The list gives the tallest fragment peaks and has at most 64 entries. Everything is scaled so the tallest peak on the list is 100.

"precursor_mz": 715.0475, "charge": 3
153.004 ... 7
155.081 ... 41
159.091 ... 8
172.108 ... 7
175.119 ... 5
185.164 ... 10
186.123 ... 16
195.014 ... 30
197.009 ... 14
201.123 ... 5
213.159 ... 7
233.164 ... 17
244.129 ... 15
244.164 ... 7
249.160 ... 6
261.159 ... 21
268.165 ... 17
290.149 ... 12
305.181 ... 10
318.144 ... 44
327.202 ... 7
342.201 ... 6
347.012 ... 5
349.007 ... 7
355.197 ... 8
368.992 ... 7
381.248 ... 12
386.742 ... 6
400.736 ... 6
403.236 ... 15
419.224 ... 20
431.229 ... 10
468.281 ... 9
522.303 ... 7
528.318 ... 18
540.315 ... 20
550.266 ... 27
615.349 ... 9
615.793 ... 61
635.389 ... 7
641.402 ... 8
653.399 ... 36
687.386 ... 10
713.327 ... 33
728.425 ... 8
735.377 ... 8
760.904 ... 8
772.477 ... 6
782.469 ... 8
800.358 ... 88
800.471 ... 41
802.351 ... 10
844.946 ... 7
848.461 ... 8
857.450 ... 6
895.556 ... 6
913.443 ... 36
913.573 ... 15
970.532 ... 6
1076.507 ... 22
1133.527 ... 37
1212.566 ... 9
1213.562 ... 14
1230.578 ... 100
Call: GKSPGIIFIPGYLSYMNGTK [almost certain, 99%]
Mods: none
Formula: C100H155N23O27S
Intensity explained: 73%
Bonds covered: 13 of 19
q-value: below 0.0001
From protein: Palmitoyl-protein thioesterase ABHD10, mitochondrial (ABHD10, Q9NUJ1)
Species: Homo sapiens
Neutral mass: 2142.121 Da
Marked peaks: {"y11": 1230.578, "y7": 800.358, "y11++": 615.793, "int PGY": 318.144, "b8": 800.471, "int PG": 155.081, "y10": 1133.527, "b7": 653.399, "y8": 913.443, "y6": 713.327, "y5": 550.266, "y9": 1076.507, "int IF": 261.159, "b6": 540.315, "y4": 419.224, "int PGIIF": 528.318, "int PGI": 268.165, "int IF-CO": 233.164, "b2": 186.123, "y11-NH3": 1213.562, "int PGII": 381.248, "int IPGY": 431.229, "y3": 305.181, "y11-H2O": 1212.566, "int PGIIFI": 641.402, "int SPGI": 355.197, "b7-H2O": 635.389, "b7++": 327.202, "b6-H2O": 522.303, "b8++": 400.736, "int LS": 201.123}

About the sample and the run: Species listed for the study: Homo sapiens and Mus musculus. Digestion enzyme: trypsin. Tandem mass spectra were obtained on Q Exactive.